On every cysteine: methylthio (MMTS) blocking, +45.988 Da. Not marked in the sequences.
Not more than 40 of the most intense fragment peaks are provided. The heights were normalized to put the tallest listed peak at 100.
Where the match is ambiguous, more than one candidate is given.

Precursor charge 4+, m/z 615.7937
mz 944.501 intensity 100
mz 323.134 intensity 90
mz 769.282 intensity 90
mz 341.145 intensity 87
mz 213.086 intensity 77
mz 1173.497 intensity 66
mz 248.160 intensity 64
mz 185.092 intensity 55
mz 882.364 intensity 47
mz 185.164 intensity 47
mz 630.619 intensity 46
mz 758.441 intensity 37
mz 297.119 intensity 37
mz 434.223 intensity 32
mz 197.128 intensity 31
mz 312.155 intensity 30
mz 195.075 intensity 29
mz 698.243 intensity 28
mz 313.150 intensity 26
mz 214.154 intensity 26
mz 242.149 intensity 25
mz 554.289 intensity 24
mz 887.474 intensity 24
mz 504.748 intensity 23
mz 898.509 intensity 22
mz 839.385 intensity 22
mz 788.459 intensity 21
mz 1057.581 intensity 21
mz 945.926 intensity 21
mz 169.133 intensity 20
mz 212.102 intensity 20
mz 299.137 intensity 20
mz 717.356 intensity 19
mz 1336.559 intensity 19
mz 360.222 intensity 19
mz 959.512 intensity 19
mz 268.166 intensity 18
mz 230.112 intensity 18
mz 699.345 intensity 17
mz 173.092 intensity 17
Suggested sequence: ETQIVPDVNKYPGHIACDGETK
ID confidence: 0.90
Calculated monoisotopic mass: 2459.1461 Da | Error: -0.2 ppm | Matched intensity: 54% | Cleavages seen: 9 of 21 | Organism: Saccharomyces cerevisiae | Neutral mass: 2459.146 Da | Stretches of unproven order: E1-V5, P6-D7, V8-K10, P12-H14, C17-D18, G19-E20, T21-K22
Ion assignments:
ion	m/z
y7	769.282
b3-H2O	341.145
b2-H2O	213.086
y11	1173.497
y2	248.160
y8	882.364
y17+++	630.619
y4	434.223
int(VP)	197.128
int(VPD)	312.155
y6	698.243
int(QI-CO)	214.154
int(QI)	242.149
int(PDVNK)	554.289
y15++	839.385
int(VP-CO)	169.133
int(TQ-H2O)	212.102
int(PDVNKY)	717.356
y12	1336.559
int(TQ)	230.112
Likely co-fragmented peptide: ATIGEGLDINVK/2 at m/z 615.34, with b2 173.092, y3 360.222, y7 758.441, y8 887.474, y9 944.501, y10 1057.581

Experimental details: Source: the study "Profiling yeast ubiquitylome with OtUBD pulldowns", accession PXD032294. The sample was sourced from Saccharomyces cerevisiae. Sample details: material: whole cell lysate, affinity pulldown eluate; medium: YPD; time: mid-exponential phase. Proteolysis: trypsin. Mass spectrometer: Q Exactive.